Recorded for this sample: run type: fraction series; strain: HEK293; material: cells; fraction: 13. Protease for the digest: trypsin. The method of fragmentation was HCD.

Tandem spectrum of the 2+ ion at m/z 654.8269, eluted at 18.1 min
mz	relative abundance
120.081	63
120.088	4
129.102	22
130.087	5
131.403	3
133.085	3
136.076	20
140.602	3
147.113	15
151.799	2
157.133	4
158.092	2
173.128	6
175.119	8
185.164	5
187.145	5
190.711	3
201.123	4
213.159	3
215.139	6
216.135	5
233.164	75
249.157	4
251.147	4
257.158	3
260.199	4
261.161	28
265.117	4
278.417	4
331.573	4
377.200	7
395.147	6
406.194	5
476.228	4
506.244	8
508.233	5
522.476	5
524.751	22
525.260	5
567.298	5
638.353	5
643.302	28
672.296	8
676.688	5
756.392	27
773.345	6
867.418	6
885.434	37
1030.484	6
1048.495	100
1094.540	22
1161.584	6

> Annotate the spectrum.
* 147.113 = y1
* 377.200 = y3
* 506.244 = y4
* 643.302 = y5
* 756.392 = y6
* 885.434 = y7
* 1048.495 = y8
* 524.751 = y8++
* 1161.584 = y9
* 261.161 = b2
* 129.102 = y1-H2O
* 130.087 = y1-NH3
* 867.418 = y7-H2O
* 1030.484 = y8-H2O
* 233.164 = a2
* 120.081 = imm. F
* 136.076 = imm. Y

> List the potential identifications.
FLYQ[Deamidated]LHETEK (confidence 99%)

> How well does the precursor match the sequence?
Calc. m/z 654.8272, error -0.4 ppm.